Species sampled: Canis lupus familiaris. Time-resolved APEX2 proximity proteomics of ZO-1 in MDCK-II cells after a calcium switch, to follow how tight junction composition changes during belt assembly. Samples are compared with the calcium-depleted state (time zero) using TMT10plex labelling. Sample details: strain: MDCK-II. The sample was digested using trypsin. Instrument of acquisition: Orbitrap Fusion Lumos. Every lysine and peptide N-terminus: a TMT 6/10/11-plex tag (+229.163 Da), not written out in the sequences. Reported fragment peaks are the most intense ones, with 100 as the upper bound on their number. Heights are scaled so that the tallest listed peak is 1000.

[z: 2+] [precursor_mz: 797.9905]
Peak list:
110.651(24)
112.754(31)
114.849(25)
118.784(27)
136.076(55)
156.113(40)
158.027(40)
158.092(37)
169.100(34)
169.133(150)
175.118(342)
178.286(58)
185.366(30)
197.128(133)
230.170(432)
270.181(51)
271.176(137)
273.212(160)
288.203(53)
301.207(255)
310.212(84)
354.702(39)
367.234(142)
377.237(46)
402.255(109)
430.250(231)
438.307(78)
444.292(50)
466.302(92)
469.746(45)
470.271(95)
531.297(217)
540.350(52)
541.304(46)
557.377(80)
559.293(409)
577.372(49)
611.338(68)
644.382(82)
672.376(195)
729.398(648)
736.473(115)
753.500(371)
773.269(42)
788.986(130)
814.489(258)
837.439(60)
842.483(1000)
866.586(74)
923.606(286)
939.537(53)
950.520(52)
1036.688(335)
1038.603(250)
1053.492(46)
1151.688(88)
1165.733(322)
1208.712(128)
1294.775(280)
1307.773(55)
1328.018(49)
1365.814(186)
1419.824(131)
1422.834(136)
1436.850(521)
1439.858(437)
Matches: {"AEELGLPVLGVLR": "99%"}
Mods: only the fixed ones | Share of listed intensity explained: 76% | Cleavages seen: 12 of 12 | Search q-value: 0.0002
Interpreted peaks: y1+ (175.118), y2+ (288.203), y4+ (444.292), y5+ (557.377), y7+ (753.500), y8+ (866.586), y9+ (923.606), y10+ (1036.688), y11+ (1165.733), y12+ (1294.775), b1+ (301.207), b2+ (430.250), b3+ (559.293), b4+ (672.376), b5+ (729.398), b6+ (842.483), b7+ (939.537), b8+ (1038.603), b9+ (1151.688), b10+ (1208.712), b11+ (1307.773), y1-NH3+ (158.092), y2-NH3+ (271.176), y5-NH3+ (540.350), y7-NH3+ (736.473), a1+ (273.212), a2+ (402.255), a3+ (531.297), a4+ (644.382), a6+ (814.489), precursor-H2O++ (788.986), internal PV-CO (169.133), internal PV (197.128), internal VLG (270.181), internal LPV (310.212), internal GLPV (367.234), internal PVLGV (466.302), whole tag (230.170)